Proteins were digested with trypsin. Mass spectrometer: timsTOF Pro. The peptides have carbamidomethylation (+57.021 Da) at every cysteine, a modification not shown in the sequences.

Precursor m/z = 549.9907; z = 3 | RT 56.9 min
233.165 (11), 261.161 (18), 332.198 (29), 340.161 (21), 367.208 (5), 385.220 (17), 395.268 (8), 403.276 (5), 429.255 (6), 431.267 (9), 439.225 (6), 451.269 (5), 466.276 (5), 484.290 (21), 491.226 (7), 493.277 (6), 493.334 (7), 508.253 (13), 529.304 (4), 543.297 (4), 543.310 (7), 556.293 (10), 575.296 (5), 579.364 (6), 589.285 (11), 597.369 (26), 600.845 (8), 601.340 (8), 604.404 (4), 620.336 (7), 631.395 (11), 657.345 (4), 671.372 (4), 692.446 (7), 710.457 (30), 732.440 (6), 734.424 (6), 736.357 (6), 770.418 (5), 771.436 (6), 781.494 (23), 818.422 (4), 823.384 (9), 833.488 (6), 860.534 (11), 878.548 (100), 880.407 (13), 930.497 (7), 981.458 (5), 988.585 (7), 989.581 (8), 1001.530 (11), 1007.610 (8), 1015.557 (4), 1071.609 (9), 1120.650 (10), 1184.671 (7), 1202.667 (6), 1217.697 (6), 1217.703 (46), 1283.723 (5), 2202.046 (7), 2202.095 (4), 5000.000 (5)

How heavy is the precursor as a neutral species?
With 1.00728 as the proton mass, (m/z − 1.00728) × 3 = 1646.950 Da.

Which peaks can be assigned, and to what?
385.220 (y3 +HTK); 484.290 (y4 +V); 597.369 (y5 +L); 710.457 (y6 +I); 781.494 (y7 +A); 878.548 (y8 +P); 1120.650 (y10 +NQ); 1217.697 (y11 +P); 261.161 (b2 +IF); 332.198 (b3 +A); 431.267 (b4 +V); 770.418 (b7 +PNQ); 367.208 (y3-H2O); 466.276 (y4-H2O); 579.364 (y5-H2O); 692.446 (y6-H2O); 860.534 (y8-H2O); 988.585 (y9-H2O); 989.581 (y9-NH3); 600.845 (y11-NH3^2); 233.165 (a2); 340.161 (PNQ internal); 395.268 (PAIL internal); 451.269 (LVHT internal); 508.253 (PNQPA internal); 631.395 (PAILVH internal)

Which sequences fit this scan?
IFAVPNQPAILVHTK
P(correct): 99%

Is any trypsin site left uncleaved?
None.

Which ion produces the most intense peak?
Assignment for m/z 878.548: y8, i.e. the last 8 residues (PAILVHTK), charge 1+.

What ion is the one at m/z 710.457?
That's y6 at m/z 710.457, in other words the last 6 residues (ILVHTK), charge 1+.